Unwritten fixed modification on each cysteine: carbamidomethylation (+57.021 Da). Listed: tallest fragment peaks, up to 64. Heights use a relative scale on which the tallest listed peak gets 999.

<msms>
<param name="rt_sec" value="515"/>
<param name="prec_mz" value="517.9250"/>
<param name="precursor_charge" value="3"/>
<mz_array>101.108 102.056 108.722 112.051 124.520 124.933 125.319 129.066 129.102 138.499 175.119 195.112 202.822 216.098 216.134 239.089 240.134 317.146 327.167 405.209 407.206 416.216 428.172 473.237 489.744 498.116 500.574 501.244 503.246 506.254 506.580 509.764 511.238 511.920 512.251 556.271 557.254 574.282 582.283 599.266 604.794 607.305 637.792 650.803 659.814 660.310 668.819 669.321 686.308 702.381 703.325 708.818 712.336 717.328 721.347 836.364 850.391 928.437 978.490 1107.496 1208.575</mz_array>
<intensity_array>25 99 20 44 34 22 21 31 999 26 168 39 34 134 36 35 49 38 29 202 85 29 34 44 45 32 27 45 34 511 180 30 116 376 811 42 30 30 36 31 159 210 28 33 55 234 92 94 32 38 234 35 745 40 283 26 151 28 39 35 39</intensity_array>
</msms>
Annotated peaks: [(175.119, "y1"), (405.209, "y3"), (506.254, "y4"), (607.305, "y5"), (721.347, "y6"), (850.391, "y7"), (978.490, "y8"), (489.744, "y8²⁺"), (1208.575, "y10"), (604.794, "y10²⁺"), (668.819, "y11²⁺"), (712.336, "y12²⁺"), (216.134, "b2"), (574.282, "b5"), (702.381, "b6"), (416.216, "b7²⁺"), (473.237, "b8²⁺"), (659.814, "y11-H2O²⁺"), (660.310, "y11-NH3²⁺"), (327.167, "b3-NH3"), (556.271, "b5-H2O"), (557.254, "b5-NH3"), (407.206, "b7-H2O²⁺"), (928.437, "b8-NH3"), (101.108, "a1"), (511.920, "prec-H2O³⁺"), (512.251, "prec-NH3³⁺"), (216.098, "SQ internal"), (317.146, "SQT internal"), (102.056, "E immonium"), (669.321, "y11²⁺ 13C")]
Possible peptides:
1) KSQTEKENTTTER (99%)
PTMs: none; Chemical formula: C61H106N20O27; Precursor mass error: -0.3 ppm; Bonds covered: 10 of 12; From protein: Histone-lysine N-methyltransferase SETD2 (SETD2, Q9BYW2); Location: 2028-2040; Precursor neutral mass: 1550.753 Da; Order not shown by the fragments: T4-E5, T11-E12

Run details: The sample was obtained from Homo sapiens. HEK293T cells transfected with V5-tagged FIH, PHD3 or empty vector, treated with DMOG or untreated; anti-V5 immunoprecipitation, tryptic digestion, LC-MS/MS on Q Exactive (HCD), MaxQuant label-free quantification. Sample details: strain: HEK293T; medium: DMEM with 10% fetal calf serum and 2 mM glutamine; method: Q Exactive, HCD, label-free. Proteolysis was carried out with trypsin. Fragmentation = HCD.